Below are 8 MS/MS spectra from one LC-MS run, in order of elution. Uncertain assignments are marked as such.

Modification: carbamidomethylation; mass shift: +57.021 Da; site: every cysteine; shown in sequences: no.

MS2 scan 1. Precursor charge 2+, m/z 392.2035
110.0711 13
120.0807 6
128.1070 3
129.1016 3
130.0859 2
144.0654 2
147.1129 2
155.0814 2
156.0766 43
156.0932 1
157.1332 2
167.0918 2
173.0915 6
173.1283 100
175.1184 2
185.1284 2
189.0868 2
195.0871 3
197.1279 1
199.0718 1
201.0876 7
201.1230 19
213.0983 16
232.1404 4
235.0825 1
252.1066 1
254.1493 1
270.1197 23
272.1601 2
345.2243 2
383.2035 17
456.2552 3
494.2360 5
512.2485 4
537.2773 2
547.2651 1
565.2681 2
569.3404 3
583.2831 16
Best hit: SLAELGGH
Probability: 0.99
Peaks accounted for:
110.0711 13 imm(H)
120.0807 6 none
128.1070 3 none
129.1016 3 none
130.0859 2 none
144.0654 2 none
147.1129 2 none
155.0814 2 none
156.0766 43 y1
156.0932 1 none
157.1332 2 int(LA-CO)
167.0918 2 none
173.0915 6 int(AE-CO)
173.1283 100 a2
175.1184 2 none
185.1284 2 int(LA)
189.0868 2 none
195.0871 3 y2-H2O
197.1279 1 none
199.0718 1 none
201.0876 7 int(AE)
201.1230 19 b2
213.0983 16 y2
232.1404 4 none
235.0825 1 none
252.1066 1 y3-H2O
254.1493 1 b3-H2O
270.1197 23 y3
272.1601 2 b3
345.2243 2 none
383.2035 17 y4
456.2552 3 none
494.2360 5 y5-H2O
512.2485 4 y5
537.2773 2 none
547.2651 1 none
565.2681 2 y6-H2O
569.3404 3 none
583.2831 16 y6

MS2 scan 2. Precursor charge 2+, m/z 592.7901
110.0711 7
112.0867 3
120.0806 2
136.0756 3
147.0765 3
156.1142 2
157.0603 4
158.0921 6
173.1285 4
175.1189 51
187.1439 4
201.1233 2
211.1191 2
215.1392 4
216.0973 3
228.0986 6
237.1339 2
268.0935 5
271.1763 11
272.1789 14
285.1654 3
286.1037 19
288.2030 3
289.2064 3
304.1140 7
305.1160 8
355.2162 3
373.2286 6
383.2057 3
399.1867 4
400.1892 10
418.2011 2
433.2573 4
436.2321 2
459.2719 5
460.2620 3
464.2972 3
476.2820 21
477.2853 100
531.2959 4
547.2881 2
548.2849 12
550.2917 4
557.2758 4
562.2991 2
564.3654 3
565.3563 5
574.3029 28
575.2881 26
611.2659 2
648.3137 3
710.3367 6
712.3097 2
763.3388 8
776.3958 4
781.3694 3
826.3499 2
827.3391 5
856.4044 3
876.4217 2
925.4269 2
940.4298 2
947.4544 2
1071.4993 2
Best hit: ISQACELHVAG
Probability: 0.60
Runners-up: anything else (0.40)
Peaks accounted for:
110.0711 7 imm(H)
112.0867 3 none
120.0806 2 none
136.0756 3 none
147.0765 3 y2
156.1142 2 none
157.0603 4 none
158.0921 6 none
173.1285 4 a2
175.1189 51 none
187.1439 4 none
201.1233 2 b2
211.1191 2 none
215.1392 4 none
216.0973 3 none
228.0986 6 none
237.1339 2 none
268.0935 5 none
271.1763 11 none
272.1789 14 none
285.1654 3 none
286.1037 19 none
288.2030 3 none
289.2064 3 none
304.1140 7 none
305.1160 8 none
355.2162 3 none
373.2286 6 none
383.2057 3 y4
399.1867 4 none
400.1892 10 none
418.2011 2 none
433.2573 4 none
436.2321 2 none
459.2719 5 none
460.2620 3 none
464.2972 3 none
476.2820 21 none
477.2853 100 none
531.2959 4 none
547.2881 2 none
548.2849 12 none
550.2917 4 none
557.2758 4 none
562.2991 2 none
564.3654 3 none
565.3563 5 none
574.3029 28 none
575.2881 26 none
611.2659 2 none
648.3137 3 none
710.3367 6 none
712.3097 2 none
763.3388 8 none
776.3958 4 none
781.3694 3 none
826.3499 2 none
827.3391 5 none
856.4044 3 y8
876.4217 2 none
925.4269 2 none
940.4298 2 none
947.4544 2 none
1071.4993 2 y10

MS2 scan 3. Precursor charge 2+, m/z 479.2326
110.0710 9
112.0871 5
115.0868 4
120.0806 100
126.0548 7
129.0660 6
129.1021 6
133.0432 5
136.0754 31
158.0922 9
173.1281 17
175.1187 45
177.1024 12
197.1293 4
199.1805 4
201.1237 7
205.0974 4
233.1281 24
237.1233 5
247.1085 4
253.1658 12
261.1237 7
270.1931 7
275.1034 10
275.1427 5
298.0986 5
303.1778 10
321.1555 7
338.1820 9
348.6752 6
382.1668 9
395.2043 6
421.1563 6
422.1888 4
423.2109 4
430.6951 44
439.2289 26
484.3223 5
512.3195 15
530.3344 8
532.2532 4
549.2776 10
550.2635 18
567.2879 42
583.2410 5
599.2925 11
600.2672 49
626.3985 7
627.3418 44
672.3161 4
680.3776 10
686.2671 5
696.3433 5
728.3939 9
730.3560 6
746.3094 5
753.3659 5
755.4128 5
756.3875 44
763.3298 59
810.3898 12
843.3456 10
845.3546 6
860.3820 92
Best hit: FGGPGFGYR
Probability: 0.99
Peaks accounted for:
110.0710 9 none
112.0871 5 imm(R-NH3)
115.0868 4 none
120.0806 100 imm(F)
126.0548 7 none
129.0660 6 none
129.1021 6 none
133.0432 5 none
136.0754 31 imm(Y)
158.0922 9 y1-NH3
173.1281 17 none
175.1187 45 y1
177.1024 12 a2
197.1293 4 none
199.1805 4 none
201.1237 7 none
205.0974 4 b2
233.1281 24 none
237.1233 5 none
247.1085 4 none
253.1658 12 none
261.1237 7 none
270.1931 7 none
275.1034 10 none
275.1427 5 none
298.0986 5 none
303.1778 10 none
321.1555 7 y2-NH3
338.1820 9 y2
348.6752 6 y6++
382.1668 9 none
395.2043 6 y3
421.1563 6 none
422.1888 4 none
423.2109 4 none
430.6951 44 none
439.2289 26 none
484.3223 5 none
512.3195 15 none
530.3344 8 none
532.2532 4 none
549.2776 10 none
550.2635 18 none
567.2879 42 none
583.2410 5 none
599.2925 11 y5
600.2672 49 none
626.3985 7 none
627.3418 44 none
672.3161 4 none
680.3776 10 none
686.2671 5 none
696.3433 5 y6
728.3939 9 none
730.3560 6 none
746.3094 5 none
753.3659 5 y7
755.4128 5 none
756.3875 44 none
763.3298 59 none
810.3898 12 y8
843.3456 10 none
845.3546 6 none
860.3820 92 none

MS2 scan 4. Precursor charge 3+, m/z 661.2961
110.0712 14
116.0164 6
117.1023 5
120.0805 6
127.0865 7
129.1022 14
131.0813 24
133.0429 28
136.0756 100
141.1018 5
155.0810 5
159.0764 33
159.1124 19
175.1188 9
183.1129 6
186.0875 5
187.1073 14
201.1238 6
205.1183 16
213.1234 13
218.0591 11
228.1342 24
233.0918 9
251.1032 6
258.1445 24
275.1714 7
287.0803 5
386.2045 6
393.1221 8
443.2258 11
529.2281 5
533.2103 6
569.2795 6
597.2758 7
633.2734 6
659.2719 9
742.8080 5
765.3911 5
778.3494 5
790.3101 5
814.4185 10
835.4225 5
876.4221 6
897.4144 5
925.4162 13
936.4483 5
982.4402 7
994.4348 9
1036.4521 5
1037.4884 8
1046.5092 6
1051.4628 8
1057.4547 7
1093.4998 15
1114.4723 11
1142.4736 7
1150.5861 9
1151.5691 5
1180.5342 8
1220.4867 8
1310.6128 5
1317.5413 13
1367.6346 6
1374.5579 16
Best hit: SAVQGPPERDLCGCYSVS
Probability: 0.99
Peaks accounted for:
110.0712 14 none
116.0164 6 none
117.1023 5 none
120.0805 6 none
127.0865 7 none
129.1022 14 none
131.0813 24 a2
133.0429 28 imm(C(cam))
136.0756 100 imm(Y)
141.1018 5 none
155.0810 5 none
159.0764 33 b2
159.1124 19 none
175.1188 9 none
183.1129 6 none
186.0875 5 none
187.1073 14 y2-H2O
201.1238 6 none
205.1183 16 y2
213.1234 13 none
218.0591 11 none
228.1342 24 none
233.0918 9 none
251.1032 6 none
258.1445 24 b3
275.1714 7 none
287.0803 5 none
386.2045 6 b4
393.1221 8 none
443.2258 11 b5
529.2281 5 none
533.2103 6 none
569.2795 6 none
597.2758 7 none
633.2734 6 none
659.2719 9 none
742.8080 5 none
765.3911 5 none
778.3494 5 none
790.3101 5 none
814.4185 10 none
835.4225 5 none
876.4221 6 none
897.4144 5 none
925.4162 13 none
936.4483 5 none
982.4402 7 none
994.4348 9 none
1036.4521 5 none
1037.4884 8 b10
1046.5092 6 none
1051.4628 8 none
1057.4547 7 none
1093.4998 15 none
1114.4723 11 none
1142.4736 7 none
1150.5861 9 b11
1151.5691 5 none
1180.5342 8 none
1220.4867 8 none
1310.6128 5 b12
1317.5413 13 none
1367.6346 6 b13
1374.5579 16 none

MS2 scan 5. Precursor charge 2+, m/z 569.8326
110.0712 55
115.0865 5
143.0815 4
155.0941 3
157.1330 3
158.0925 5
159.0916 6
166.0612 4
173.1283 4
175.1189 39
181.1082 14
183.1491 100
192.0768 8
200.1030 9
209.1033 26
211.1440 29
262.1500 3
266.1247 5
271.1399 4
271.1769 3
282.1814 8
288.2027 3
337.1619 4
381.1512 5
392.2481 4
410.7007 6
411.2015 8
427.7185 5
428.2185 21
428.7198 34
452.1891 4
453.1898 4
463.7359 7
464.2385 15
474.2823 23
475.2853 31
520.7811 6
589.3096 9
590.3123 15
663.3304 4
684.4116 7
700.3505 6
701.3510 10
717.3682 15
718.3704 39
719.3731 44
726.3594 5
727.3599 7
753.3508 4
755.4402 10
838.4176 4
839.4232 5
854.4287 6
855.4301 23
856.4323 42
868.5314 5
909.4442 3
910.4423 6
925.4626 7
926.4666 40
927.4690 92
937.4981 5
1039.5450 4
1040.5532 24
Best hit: AAGALASLSHLK
Probability: 0.40
Runners-up: anything else (0.60)
Peaks accounted for:
110.0712 55 imm(H)
115.0865 5 a2
143.0815 4 b2
155.0941 3 none
157.1330 3 none
158.0925 5 none
159.0916 6 none
166.0612 4 none
173.1283 4 none
175.1189 39 none
181.1082 14 none
183.1491 100 none
192.0768 8 none
200.1030 9 b3
209.1033 26 none
211.1440 29 none
262.1500 3 none
266.1247 5 none
271.1399 4 b4
271.1769 3 none
282.1814 8 none
288.2027 3 none
337.1619 4 none
381.1512 5 none
392.2481 4 none
410.7007 6 none
411.2015 8 none
427.7185 5 none
428.2185 21 none
428.7198 34 none
452.1891 4 none
453.1898 4 none
463.7359 7 none
464.2385 15 none
474.2823 23 none
475.2853 31 none
520.7811 6 none
589.3096 9 none
590.3123 15 none
663.3304 4 none
684.4116 7 none
700.3505 6 none
701.3510 10 none
717.3682 15 none
718.3704 39 none
719.3731 44 none
726.3594 5 none
727.3599 7 none
753.3508 4 none
755.4402 10 y7
838.4176 4 none
839.4232 5 none
854.4287 6 none
855.4301 23 none
856.4323 42 none
868.5314 5 y8
909.4442 3 none
910.4423 6 none
925.4626 7 none
926.4666 40 none
927.4690 92 none
937.4981 5 none
1039.5450 4 none
1040.5532 24 none

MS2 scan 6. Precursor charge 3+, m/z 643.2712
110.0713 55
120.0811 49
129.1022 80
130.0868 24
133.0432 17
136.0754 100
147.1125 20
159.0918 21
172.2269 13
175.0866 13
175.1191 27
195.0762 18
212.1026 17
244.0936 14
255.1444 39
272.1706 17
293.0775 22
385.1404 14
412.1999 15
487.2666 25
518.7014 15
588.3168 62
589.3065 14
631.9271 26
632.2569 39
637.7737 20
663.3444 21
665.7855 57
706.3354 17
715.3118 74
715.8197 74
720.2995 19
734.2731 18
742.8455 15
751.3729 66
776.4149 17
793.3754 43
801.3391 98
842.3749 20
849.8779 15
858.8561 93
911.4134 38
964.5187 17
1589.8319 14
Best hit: unassigned

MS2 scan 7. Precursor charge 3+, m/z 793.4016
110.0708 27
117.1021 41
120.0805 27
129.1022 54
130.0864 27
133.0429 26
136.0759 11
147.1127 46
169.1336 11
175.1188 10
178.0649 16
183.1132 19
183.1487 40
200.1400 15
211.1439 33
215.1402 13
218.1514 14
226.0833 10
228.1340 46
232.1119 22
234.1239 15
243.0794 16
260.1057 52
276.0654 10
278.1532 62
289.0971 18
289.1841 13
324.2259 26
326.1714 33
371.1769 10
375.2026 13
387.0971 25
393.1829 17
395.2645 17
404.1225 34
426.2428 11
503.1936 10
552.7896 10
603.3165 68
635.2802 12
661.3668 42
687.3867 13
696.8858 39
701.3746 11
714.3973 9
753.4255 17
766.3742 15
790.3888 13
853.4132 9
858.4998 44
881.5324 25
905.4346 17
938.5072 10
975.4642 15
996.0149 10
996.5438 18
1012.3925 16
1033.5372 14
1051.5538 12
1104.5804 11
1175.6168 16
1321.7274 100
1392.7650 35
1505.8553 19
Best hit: VCQDCPLLAPLN(deam)DTRVVHAAK
Probability: 0.95
Peaks accounted for:
110.0708 27 imm(H)
117.1021 41 none
120.0805 27 none
129.1022 54 y1-H2O
130.0864 27 y1-NH3
133.0429 26 imm(C(cam))
136.0759 11 none
147.1127 46 y1
169.1336 11 none
175.1188 10 none
178.0649 16 none
183.1132 19 none
183.1487 40 none
200.1400 15 y2-H2O
211.1439 33 none
215.1402 13 none
218.1514 14 y2
226.0833 10 none
228.1340 46 none
232.1119 22 a2
234.1239 15 none
243.0794 16 none
260.1057 52 b2
276.0654 10 none
278.1532 62 none
289.0971 18 none
289.1841 13 y3
324.2259 26 int(PLL)
326.1714 33 int(PLN(deam))
371.1769 10 int(CPL)
375.2026 13 none
387.0971 25 none
393.1829 17 none
395.2645 17 int(PLLA)
404.1225 34 int(CQD)
426.2428 11 y4
503.1936 10 b4
552.7896 10 none
603.3165 68 none
635.2802 12 none
661.3668 42 y12++
687.3867 13 none
696.8858 39 y13++
701.3746 11 none
714.3973 9 none
753.4255 17 y14++
766.3742 15 none
790.3888 13 none
853.4132 9 none
858.4998 44 y16++
881.5324 25 y8
905.4346 17 none
938.5072 10 y17++
975.4642 15 none
996.0149 10 y18++
996.5438 18 y9
1012.3925 16 none
1033.5372 14 none
1051.5538 12 y19-NH3++
1104.5804 11 none
1175.6168 16 none
1321.7274 100 y12
1392.7650 35 y13
1505.8553 19 y14

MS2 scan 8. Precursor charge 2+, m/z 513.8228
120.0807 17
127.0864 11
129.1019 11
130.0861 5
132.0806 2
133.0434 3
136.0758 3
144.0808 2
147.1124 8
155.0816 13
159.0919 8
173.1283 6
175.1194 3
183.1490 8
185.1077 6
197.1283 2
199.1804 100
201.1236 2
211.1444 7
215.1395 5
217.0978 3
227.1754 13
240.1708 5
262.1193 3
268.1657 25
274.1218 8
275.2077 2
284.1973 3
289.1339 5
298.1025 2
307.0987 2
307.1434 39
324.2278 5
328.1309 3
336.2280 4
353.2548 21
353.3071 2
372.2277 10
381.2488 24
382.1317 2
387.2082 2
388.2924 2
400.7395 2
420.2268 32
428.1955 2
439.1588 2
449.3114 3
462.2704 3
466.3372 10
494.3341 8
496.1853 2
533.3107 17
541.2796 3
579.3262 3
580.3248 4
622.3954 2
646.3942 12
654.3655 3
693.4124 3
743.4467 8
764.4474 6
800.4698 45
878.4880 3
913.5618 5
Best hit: LIGPLIICK
Probability: 0.95
Peaks accounted for:
120.0807 17 none
127.0864 11 int(GP-CO)
129.1019 11 y1-H2O
130.0861 5 y1-NH3
132.0806 2 none
133.0434 3 imm(C(cam))
136.0758 3 none
144.0808 2 none
147.1124 8 y1
155.0816 13 int(GP)
159.0919 8 none
173.1283 6 none
175.1194 3 none
183.1490 8 int(PL-CO)
185.1077 6 none
197.1283 2 none
199.1804 100 a2
201.1236 2 none
211.1444 7 int(PL)
215.1395 5 none
217.0978 3 none
227.1754 13 b2
240.1708 5 none
262.1193 3 none
268.1657 25 int(IGP)
274.1218 8 int(IC)
275.2077 2 none
284.1973 3 b3
289.1339 5 y2-H2O
298.1025 2 none
307.0987 2 none
307.1434 39 y2
324.2278 5 int(PLI)
328.1309 3 none
336.2280 4 none
353.2548 21 a4
353.3071 2 none
372.2277 10 y6++
381.2488 24 b4
382.1317 2 none
387.2082 2 int(IIC)
388.2924 2 none
400.7395 2 y7++
420.2268 32 y3
428.1955 2 none
439.1588 2 none
449.3114 3 none
462.2704 3 none
466.3372 10 a5
494.3341 8 b5
496.1853 2 none
533.3107 17 y4
541.2796 3 none
579.3262 3 none
580.3248 4 none
622.3954 2 none
646.3942 12 y5
654.3655 3 none
693.4124 3 none
743.4467 8 y6
764.4474 6 none
800.4698 45 y7
878.4880 3 none
913.5618 5 y8

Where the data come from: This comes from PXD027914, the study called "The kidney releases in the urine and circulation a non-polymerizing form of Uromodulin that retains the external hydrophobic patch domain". The specimen is from Homo sapiens. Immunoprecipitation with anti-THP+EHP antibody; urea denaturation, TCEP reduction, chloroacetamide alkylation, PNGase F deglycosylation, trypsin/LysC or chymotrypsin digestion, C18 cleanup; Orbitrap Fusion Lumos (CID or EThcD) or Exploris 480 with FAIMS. Sample conditions: material: urine; method: Orbitrap Exploris 480, FAIMS 3 compensation voltages, 180 min gradient. Digested with trypsin. Fragmentation technique: HCD.